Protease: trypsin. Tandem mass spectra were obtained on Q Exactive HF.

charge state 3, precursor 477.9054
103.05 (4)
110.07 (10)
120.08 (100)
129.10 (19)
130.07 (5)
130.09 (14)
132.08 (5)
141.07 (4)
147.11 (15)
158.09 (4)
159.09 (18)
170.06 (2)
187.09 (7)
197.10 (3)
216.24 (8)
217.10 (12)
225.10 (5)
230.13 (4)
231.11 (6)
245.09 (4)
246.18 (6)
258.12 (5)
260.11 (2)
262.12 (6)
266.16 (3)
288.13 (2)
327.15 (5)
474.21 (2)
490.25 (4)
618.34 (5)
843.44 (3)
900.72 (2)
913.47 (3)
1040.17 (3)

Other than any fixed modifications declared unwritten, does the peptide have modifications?
The answer is no.

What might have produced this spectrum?
FNAWASHKDEVK (confidence 99%)

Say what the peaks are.
- 147.11: y_1
- 246.18: y_2
- 490.25: y_4
- 913.47: y_8
- 262.12: b_2
- 129.10: y_1-H2O
- 130.09: y_1-NH3
- 245.09: b_2-NH3
- 197.10: internal SH-CO
- 225.10: internal SH
- 230.13: internal AW-CO
- 258.12: internal AW
- 266.16: internal HK
- 110.07: imm. H
- 120.08: imm. F
- 159.09: imm. W

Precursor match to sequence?
Using the theoretical m/z of 477.9054, one obtains an error of +0.1 ppm.

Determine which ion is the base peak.
m/z 120.08 is identified as imm. F, representing the immonium ion of phenylalanine.